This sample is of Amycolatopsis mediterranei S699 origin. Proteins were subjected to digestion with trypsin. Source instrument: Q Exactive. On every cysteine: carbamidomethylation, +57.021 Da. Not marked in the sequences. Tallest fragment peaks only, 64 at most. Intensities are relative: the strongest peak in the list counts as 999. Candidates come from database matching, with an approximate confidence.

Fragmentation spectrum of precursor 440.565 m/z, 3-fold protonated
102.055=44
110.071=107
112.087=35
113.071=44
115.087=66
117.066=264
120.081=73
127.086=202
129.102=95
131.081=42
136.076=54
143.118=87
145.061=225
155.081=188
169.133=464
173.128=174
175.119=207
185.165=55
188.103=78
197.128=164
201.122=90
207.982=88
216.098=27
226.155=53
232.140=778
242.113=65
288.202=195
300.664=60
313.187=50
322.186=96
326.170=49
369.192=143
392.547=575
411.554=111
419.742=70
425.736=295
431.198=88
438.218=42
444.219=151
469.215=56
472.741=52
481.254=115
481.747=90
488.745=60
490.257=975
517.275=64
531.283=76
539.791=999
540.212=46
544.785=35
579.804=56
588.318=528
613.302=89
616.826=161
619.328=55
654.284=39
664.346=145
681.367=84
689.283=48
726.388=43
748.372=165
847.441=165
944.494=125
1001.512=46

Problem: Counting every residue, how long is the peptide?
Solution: 12 residues in total.

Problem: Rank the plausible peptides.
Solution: SGPVELHRPDGR
Reliability: firm, 99%

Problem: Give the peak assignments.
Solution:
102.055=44 [immonium E]
110.071=107 [immonium H]
112.087=35 [immonium R-NH3]
113.071=44 [unassigned]
115.087=66 [unassigned]
117.066=264 [a2]
120.081=73 [unassigned]
127.086=202 [GP-CO internal]
129.102=95 [unassigned]
131.081=42 [unassigned]
136.076=54 [unassigned]
143.118=87 [unassigned]
145.061=225 [b2]
155.081=188 [GP internal]
169.133=464 [PV-CO internal]
173.128=174 [unassigned]
175.119=207 [y1]
185.165=55 [unassigned]
188.103=78 [unassigned]
197.128=164 [PV internal]
201.122=90 [unassigned]
207.982=88 [unassigned]
216.098=27 [unassigned]
226.155=53 [unassigned]
232.140=778 [y2]
242.113=65 [b3]
288.202=195 [unassigned]
300.664=60 [y5^2]
313.187=50 [unassigned]
322.186=96 [unassigned]
326.170=49 [PVE internal]
369.192=143 [y6^2]
392.547=575 [y10^3]
411.554=111 [y11^3]
419.742=70 [unassigned]
425.736=295 [y7^2]
431.198=88 [unassigned]
438.218=42 [unassigned]
444.219=151 [y4]
469.215=56 [unassigned]
472.741=52 [unassigned]
481.254=115 [y8-H2O^2]
481.747=90 [y8-NH3^2]
488.745=60 [unassigned]
490.257=975 [y8^2]
517.275=64 [unassigned]
531.283=76 [y9-NH3^2]
539.791=999 [y9^2]
540.212=46 [unassigned]
544.785=35 [unassigned]
579.804=56 [y10-NH3^2]
588.318=528 [y10^2]
613.302=89 [unassigned]
616.826=161 [y11^2]
619.328=55 [unassigned]
654.284=39 [unassigned]
664.346=145 [unassigned]
681.367=84 [unassigned]
689.283=48 [unassigned]
726.388=43 [unassigned]
748.372=165 [unassigned]
847.441=165 [unassigned]
944.494=125 [unassigned]
1001.512=46 [unassigned]